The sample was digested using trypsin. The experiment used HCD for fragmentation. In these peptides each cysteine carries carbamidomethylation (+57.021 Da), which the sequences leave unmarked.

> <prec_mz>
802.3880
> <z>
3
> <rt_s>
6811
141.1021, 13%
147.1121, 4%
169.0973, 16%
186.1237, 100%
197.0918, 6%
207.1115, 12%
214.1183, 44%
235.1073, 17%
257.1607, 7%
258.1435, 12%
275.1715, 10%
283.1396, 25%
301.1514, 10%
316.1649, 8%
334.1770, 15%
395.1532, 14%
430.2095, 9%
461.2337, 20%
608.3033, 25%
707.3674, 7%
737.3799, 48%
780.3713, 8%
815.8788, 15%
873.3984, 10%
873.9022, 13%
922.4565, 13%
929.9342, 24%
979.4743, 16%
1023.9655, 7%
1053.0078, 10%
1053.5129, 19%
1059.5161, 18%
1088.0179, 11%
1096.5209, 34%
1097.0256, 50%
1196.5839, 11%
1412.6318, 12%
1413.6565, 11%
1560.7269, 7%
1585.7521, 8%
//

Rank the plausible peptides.
NVSFVLDAFSEHHNTVFGEQK (99%)

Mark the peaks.
147.1121 -> y1+; 186.1237 -> a2+; 197.0918 -> b2-NH3+; 207.1115 -> int(SF-CO); 214.1183 -> b2+; 235.1073 -> int(SF); 257.1607 -> y2-H2O+; 258.1435 -> y2-NH3+; 275.1715 -> y2+; 283.1396 -> b3-H2O+; 301.1514 -> b3+; 316.1649 -> int(VSF-H2O); 334.1770 -> int(VSF); 430.2095 -> b4-H2O+; 461.2337 -> y4+; 608.3033 -> y5+; 707.3674 -> y6+; 780.3713 -> y13++; 815.8788 -> y14++; 873.3984 -> y15++; 873.9022 -> y15++ M+1; 922.4565 -> y8+; 929.9342 -> y16++; 979.4743 -> y17++; 1053.0078 -> y18++; 1053.5129 -> y18++ M+1; 1059.5161 -> y9+; 1088.0179 -> y19-NH3++; 1096.5209 -> y19++; 1097.0256 -> y19++ M+1; 1196.5839 -> y10+; 1412.6318 -> y12+